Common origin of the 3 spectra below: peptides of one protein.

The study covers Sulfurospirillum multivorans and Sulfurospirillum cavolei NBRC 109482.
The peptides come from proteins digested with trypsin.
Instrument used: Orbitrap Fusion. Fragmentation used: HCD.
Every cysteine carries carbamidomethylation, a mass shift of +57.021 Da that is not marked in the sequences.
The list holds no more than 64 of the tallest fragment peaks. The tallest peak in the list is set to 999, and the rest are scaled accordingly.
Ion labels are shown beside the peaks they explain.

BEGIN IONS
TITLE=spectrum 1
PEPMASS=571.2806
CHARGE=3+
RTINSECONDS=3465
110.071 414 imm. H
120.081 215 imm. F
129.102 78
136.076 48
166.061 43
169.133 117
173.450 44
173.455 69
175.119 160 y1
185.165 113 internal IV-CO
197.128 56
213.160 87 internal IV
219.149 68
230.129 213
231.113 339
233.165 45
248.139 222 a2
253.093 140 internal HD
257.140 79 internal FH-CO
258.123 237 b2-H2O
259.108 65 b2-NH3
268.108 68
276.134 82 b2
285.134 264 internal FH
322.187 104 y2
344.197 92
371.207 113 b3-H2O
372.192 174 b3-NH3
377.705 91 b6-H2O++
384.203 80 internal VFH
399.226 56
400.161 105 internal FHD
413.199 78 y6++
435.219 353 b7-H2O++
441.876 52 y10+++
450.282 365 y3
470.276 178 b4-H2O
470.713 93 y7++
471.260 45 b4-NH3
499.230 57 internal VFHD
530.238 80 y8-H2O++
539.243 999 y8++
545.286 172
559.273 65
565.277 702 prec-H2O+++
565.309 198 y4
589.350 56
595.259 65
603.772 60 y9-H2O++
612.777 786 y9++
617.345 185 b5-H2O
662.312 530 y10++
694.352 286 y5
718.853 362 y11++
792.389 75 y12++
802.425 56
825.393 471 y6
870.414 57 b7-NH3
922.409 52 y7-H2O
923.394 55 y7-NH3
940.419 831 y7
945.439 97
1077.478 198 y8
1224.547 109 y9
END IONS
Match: QFIVFHDMEDKFR
Match probability: 0.99

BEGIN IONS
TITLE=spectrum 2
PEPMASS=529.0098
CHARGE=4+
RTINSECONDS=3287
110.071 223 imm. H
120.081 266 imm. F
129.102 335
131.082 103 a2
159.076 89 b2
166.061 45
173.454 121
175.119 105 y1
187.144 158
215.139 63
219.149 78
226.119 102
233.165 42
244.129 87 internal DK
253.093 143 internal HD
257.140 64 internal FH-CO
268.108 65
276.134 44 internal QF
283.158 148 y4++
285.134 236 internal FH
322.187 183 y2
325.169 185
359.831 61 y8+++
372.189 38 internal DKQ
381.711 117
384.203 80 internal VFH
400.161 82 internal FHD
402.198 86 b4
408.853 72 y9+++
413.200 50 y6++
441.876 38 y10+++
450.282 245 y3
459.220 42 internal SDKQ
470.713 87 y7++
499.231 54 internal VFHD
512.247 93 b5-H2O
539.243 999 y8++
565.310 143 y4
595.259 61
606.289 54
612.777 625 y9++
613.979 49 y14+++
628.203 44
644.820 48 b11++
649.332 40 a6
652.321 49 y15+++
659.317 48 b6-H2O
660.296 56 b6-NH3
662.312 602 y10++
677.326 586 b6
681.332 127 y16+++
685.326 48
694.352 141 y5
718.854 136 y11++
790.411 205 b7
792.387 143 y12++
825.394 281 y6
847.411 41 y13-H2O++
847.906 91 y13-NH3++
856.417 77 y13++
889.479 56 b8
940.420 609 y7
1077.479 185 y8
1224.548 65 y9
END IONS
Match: ASDKQFIVFHDMEDKFR
Match probability: 0.99

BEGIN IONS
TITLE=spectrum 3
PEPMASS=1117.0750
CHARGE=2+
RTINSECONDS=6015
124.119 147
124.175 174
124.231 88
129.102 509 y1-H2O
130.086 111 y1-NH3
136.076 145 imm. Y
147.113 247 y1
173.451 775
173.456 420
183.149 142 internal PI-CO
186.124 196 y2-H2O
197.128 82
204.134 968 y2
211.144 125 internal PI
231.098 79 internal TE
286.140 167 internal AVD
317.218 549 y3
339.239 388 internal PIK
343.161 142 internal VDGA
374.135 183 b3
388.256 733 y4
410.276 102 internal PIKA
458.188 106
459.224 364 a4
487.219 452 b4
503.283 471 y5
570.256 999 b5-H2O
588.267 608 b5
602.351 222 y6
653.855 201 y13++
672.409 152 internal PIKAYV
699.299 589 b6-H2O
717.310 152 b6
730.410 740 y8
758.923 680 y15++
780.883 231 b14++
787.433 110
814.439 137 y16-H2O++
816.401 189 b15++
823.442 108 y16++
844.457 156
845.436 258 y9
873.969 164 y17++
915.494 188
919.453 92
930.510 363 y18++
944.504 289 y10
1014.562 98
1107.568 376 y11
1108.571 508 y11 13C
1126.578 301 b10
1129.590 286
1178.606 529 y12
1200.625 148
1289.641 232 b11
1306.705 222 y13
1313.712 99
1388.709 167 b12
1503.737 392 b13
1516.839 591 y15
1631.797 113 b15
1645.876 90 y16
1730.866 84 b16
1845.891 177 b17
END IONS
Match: (pyro)-QFDLTEPIKAYVDGAVDALGK
Match probability: 0.99

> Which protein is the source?
Ribosome hibernation promoting factor (SMUL_1089, A0AA86DZ36, Sulfurospirillum multivorans).

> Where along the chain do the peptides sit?
QFDLTEPIKAYVDGAVDALGK (9-29), ASDKQFIVFHDMEDKFR (141-157), QFIVFHDMEDKFR (145-157).

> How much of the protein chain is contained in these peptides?
22% of the protein: 38 of 170 residues.